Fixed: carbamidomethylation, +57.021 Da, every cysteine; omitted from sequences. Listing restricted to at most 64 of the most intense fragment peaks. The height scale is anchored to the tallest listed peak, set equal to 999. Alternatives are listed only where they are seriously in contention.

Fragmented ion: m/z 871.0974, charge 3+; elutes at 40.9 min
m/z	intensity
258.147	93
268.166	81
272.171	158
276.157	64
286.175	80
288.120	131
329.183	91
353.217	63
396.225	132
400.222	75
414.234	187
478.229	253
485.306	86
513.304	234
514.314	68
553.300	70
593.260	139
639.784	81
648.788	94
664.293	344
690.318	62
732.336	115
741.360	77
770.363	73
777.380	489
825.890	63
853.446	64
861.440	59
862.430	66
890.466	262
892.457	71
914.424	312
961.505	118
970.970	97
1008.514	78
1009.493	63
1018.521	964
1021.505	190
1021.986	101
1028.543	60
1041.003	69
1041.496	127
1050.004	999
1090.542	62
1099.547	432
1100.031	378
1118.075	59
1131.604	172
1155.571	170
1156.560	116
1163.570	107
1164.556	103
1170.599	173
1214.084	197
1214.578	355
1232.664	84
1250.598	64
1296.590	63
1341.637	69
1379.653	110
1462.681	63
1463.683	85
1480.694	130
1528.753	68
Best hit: AITQVGTISANGDETIGAIIADAMEK and a sodium ion in place of a proton (+21.982 Da), position not fixed by the fragments (prob. 0.90)
Observed mass: 2610.270 Da
Interpreted peaks: y2-H2O 258.147; b3-H2O 268.166; y2 276.157; b3 286.175; int TQV 329.183; b4-H2O 396.225; b4 414.234; y4 478.229; a5 485.306; b5 513.304; b6-NH3 553.300; y5 593.260; y6 664.293; y7 777.380; y8 890.466; y18++ 914.424; y9 961.505; y19++ 970.970; y10 1018.521; y20++ 1021.505; y21-H2O++ 1041.003; y21-NH3++ 1041.496; y21++ 1050.004; y22-H2O++ 1090.542; y22++ 1099.547; y11 1131.604; y23++ 1163.570; y24++ 1214.084; y24++ iso1 1214.578; y12 1232.664; b13 1250.598; b14 1379.653; b15-H2O 1462.681; b15-NH3 1463.683; b15 1480.694

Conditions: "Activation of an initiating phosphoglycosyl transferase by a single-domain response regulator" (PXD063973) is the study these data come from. The sample was prepared from Myxococcus xanthus DK 1622. The sample: strain: DK1622 background; material: cells. Protease: trypsin. The measurements used Orbitrap Exploris 480 as the mass spectrometer and HCD for fragmentation.